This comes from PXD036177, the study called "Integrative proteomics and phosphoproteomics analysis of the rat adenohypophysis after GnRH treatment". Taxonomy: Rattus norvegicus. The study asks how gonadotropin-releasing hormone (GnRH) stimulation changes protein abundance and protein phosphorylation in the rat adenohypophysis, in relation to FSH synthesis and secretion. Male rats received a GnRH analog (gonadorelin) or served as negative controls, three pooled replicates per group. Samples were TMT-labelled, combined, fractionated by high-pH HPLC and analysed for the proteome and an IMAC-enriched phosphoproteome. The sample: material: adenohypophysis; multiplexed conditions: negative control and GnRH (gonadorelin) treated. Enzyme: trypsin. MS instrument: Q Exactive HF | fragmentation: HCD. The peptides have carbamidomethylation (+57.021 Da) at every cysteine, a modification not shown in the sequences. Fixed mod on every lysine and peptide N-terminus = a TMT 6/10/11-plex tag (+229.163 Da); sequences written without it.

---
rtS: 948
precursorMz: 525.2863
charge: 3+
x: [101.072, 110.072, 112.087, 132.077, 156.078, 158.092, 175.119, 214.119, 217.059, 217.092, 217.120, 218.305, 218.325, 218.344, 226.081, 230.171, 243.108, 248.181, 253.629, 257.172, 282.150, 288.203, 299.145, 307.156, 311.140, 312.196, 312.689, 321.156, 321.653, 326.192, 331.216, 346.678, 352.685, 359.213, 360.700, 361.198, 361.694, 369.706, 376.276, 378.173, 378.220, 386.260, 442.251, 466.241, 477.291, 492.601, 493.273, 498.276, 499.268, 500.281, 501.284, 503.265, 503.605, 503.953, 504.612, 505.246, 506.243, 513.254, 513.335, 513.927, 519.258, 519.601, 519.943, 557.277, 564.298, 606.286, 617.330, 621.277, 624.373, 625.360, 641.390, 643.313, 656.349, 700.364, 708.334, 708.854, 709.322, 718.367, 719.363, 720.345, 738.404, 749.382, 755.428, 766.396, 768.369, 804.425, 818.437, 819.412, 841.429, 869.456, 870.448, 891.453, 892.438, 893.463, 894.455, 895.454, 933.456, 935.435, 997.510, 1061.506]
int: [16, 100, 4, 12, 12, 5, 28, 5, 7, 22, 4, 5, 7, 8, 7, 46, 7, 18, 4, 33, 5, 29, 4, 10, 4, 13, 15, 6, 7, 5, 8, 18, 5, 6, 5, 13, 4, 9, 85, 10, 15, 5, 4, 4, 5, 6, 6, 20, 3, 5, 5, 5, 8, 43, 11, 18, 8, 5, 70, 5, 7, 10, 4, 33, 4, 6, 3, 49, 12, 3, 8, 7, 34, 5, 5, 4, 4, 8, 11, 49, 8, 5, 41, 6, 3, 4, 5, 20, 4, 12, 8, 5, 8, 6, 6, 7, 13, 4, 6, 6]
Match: EM[+15.9949]DVVNQHK, confident, 99%
Modified residues: oxidation on M2
Calculated monoisotopic mass: 1572.8336 Da
Error: +2.2 ppm
Backbone bonds with an ion: 8 of 8
Taxon: Rattus norvegicus
Order not fixed by the main ion series: none
Identified fragments:
y1+	376.28
y2+	513.34
y2++	257.17
y3+	641.39
y4+	755.43
y4++	378.22
y6++	477.29
b1+	359.21
b2+	506.24
b3+	621.28
b4+	720.35
b5+	819.41
b6+	933.46
b7+	1061.51
y3-NH3+	624.37
y3-NH3++	312.69
y4-NH3+	738.40
y4-NH3++	369.71
b2-CH4SO+	442.25
b3-CH4SO+	557.28
b4-CH4SO+	656.35
b6-CH4SO+	869.46
b7-CH4SO+	997.51
a1+	331.22
p-CH4SO+++	503.95
p-NH3+++	519.60
internal VN	214.12
internal NQ	243.11
imm Q	101.07
imm H	110.07
intact tag	230.17